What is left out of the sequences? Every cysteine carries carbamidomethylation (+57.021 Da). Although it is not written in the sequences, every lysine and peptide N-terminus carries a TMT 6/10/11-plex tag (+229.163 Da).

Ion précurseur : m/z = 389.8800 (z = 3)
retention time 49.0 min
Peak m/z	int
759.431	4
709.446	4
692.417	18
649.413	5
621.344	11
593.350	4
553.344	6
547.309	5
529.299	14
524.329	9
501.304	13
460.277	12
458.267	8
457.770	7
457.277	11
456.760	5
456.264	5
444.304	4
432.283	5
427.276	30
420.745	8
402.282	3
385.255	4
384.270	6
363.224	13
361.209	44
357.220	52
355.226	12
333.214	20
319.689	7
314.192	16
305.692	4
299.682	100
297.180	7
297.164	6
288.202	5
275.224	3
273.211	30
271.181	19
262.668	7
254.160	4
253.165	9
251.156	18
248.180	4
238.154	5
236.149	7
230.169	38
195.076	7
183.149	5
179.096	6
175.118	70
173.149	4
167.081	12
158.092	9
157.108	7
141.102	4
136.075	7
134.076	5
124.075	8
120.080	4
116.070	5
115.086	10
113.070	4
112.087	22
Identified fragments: {"imm(R-NH3)": 112.087, "y_1-H2O": 157.108, "y_1-NH3": 158.092, "y_1": 175.118, "whole tag": 230.169, "y_4-NH3²⁺": 262.668, "y_4²⁺": 271.181, "y_5-H3PO4²⁺": 305.692, "y_2-NH3": 314.192, "a_1": 333.214, "y_6-H3PO4²⁺": 355.226, "prec-H3PO4³⁺": 357.220, "b_1": 361.209, "y_3-NH3": 427.276, "a_2": 432.283, "y_3": 444.304, "b_2": 460.277, "y_4-NH3": 524.329, "b_3-H3PO4": 529.299, "y_6-H3PO4": 709.446}
Top candidate: MVS[+79.9663]PLRR, probability 99%
Monoisotopic mass: 1166.6198 Da; Bonds covered: 5 of 6; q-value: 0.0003; From protein: CREB-regulated transcription coactivator 2 (CRTC2, Q53ET0); Residues: 114-120; Species: Homo sapiens; Neutral mass: 1166.618 Da

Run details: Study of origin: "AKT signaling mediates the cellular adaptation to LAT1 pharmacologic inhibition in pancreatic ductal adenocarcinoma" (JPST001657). Taxon: Homo sapiens. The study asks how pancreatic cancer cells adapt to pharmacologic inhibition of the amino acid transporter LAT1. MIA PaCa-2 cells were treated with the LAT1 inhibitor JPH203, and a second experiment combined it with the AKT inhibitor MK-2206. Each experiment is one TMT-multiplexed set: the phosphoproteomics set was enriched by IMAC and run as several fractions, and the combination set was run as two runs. The protein sample was treated with trypsin for digestion. Measurements were performed with Q Exactive as the instrument.